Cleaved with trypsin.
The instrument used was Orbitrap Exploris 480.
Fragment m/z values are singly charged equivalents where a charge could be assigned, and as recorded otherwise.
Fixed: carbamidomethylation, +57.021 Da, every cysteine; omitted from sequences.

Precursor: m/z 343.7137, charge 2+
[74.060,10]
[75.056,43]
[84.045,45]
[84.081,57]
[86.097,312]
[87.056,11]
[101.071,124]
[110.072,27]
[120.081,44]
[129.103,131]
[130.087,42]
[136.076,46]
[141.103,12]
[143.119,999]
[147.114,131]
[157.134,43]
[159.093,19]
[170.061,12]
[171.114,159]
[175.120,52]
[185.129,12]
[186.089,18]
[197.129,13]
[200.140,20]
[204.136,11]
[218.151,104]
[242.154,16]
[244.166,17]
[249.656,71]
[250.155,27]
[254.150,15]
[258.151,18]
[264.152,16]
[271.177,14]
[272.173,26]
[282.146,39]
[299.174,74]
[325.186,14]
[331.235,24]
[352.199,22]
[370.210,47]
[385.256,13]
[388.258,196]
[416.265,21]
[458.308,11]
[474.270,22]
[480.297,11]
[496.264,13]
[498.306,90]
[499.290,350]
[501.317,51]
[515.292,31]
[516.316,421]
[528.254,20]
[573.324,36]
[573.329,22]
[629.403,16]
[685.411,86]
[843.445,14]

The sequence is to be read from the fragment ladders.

Precursor m/z 343.7137 at 2+ works out to 685.413 Da neutral mass.

y-ion series, C-terminus onward, starting at 19.018 (water plus a proton):
y1 147.114: +128.096 = K
y2 218.151: +71.037 = A
y3 331.235: +113.084 = L/I
y4 388.258: +57.023 = G
y5 516.316: +128.058 = Q
y6 629.403: +113.087 = L/I
Last y ion to MH+: 57.02 = G

Stepping through the b ions from the N-terminus, beginning from a proton (1.007):
b2 171.114: +170.107 = maybe A + V, or G + L/I; order not shown
b3 299.174: +128.060 = Q

GIQGLAK matches; calculated mass 685.412 Da. The steps do not tell L from I, so the letters chosen there are not shown by the ladders.

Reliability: 0.99
Fragment matches: 84.045: Imm-Q-NH3, 84.081: Imm-K-NH3, 86.097: Imm-L/I, 101.071: Imm-Q, 129.103: y1-H2O, 130.087: y1-NH3, 143.119: a2, 147.114: y1, 157.134: LA-CO internal, 171.114: b2, 185.129: LA internal, 186.089: QG internal, 200.140: y2-H2O, 218.151: y2, 271.177: a3, 282.146: b3-NH3, 299.174: b3, 331.235: y3, 370.210: QGLA internal, 388.258: y4, 499.290: y5-NH3, 516.316: y5, 629.403: y6